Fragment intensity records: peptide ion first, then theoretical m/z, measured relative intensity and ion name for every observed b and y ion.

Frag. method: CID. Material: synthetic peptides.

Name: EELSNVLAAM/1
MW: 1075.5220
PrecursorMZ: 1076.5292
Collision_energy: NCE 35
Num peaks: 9
372.177 2 b3
573.251 1 b5
618.328 2 y6
672.320 14 b6
705.360 2 y7
785.404 29 b7
818.444 3 y8
856.441 45 b8
927.478 100 b9

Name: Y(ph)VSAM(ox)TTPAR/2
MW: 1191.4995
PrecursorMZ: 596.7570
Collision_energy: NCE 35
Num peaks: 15
175.119 3 y1
246.156 1 y2
343.209 72 y3
346.673 2 y6^2
430.137 11 b3
444.257 13 y4
475.242 1 y9^2
501.174 5 b4
545.304 21 y5
648.210 12 b5
692.340 26 y6
749.258 6 b6
763.377 17 y7
850.409 100 y8
1018.395 3 b9

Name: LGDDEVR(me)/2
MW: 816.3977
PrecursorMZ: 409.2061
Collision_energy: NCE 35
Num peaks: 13
171.113 28 b2
189.135 13 y1
286.140 17 b3
288.203 32 y2
324.153 5 y5^2
352.664 1 y6^2
401.167 19 b4
417.246 22 y3
530.209 7 b5
532.273 31 y4
629.278 5 b6
647.299 100 y5
704.321 96 y6

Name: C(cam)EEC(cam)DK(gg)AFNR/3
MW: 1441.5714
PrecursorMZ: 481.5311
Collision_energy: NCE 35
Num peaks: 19
175.119 5 y1
218.619 2 y3^2
254.137 2 y4^2
289.162 18 y2
290.081 14 b2
375.206 40 y5^2
419.123 15 b3
432.720 9 y6^2
436.230 100 y3
468.663 29 b6^2
504.181 21 b7^2
507.267 89 y4
512.735 11 y7^2
577.716 21 b8^2
579.154 10 b4
634.737 2 b9^2
641.778 4 y9^2
694.181 23 b5
749.405 3 y5

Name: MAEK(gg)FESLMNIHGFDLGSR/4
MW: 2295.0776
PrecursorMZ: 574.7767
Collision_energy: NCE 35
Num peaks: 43
175.119 2 y1
203.085 4 b2
319.172 4 y3
332.127 3 b3
347.680 4 y6^2
361.171 3 b5^2
372.525 2 y10^3
416.205 6 y11^3
425.692 10 b6^2
432.257 6 y4
444.720 5 y8^2
453.899 7 y12^3
469.208 6 b7^2
482.910 8 y13^3
501.262 5 y9^2
515.911 1 b12^3
525.750 7 b8^2
525.924 5 y14^3
534.918 1 b13^3
547.283 5 y5
558.283 17 y10^2
591.270 2 b9^2
622.283 3 b15^3
623.803 96 y11^2
648.292 3 b10^2
655.660 13 y16^3
659.978 1 b16^3
678.985 1 b17^3
680.346 28 y12^2
694.352 2 y6
698.674 42 y17^3
704.834 2 b11^2
721.334 6 b5
722.353 63 y18^3
723.862 100 y13^2
751.373 4 y7
788.383 14 y14^2
850.376 5 b6
861.917 2 y15^2
888.432 2 y8
932.921 1 b15^2
937.408 3 b7
1050.492 1 b8